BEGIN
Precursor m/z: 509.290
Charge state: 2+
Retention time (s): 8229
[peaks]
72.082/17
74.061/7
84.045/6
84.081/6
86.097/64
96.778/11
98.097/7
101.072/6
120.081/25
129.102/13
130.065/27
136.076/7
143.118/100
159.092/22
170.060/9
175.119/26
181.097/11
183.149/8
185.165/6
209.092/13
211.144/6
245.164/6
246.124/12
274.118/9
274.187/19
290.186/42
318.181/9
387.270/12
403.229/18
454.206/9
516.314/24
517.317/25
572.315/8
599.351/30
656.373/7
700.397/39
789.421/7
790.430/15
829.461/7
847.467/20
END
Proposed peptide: [+57.0215]-LFTPDLVR - probable, 85%
Chemical formula: C47H76N12O13; Matched intensity: 59%; Bonds covered: 6 of 7; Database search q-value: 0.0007; Neutral mass: 1016.565 Da
Peak labels:
| m/z | ion |
|---|---|
| 175.119 | y1 |
| 274.187 | y2 |
| 387.270 | y3 |
| 599.351 | y5 |
| 700.397 | y6 |
| 847.467 | y7 |
| 318.181 | b2 |
| 829.461 | y7-H2O |
| 143.118 | a1 |
| 290.186 | a2 |
| 72.082 | imm. V |
| 74.061 | imm. T |
| 86.097 | imm. L/I |
| 120.081 | imm. F |

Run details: Digestion of the proteins employed trypsin. Precursors were fragmented using HCD; instrument: Q Exactive.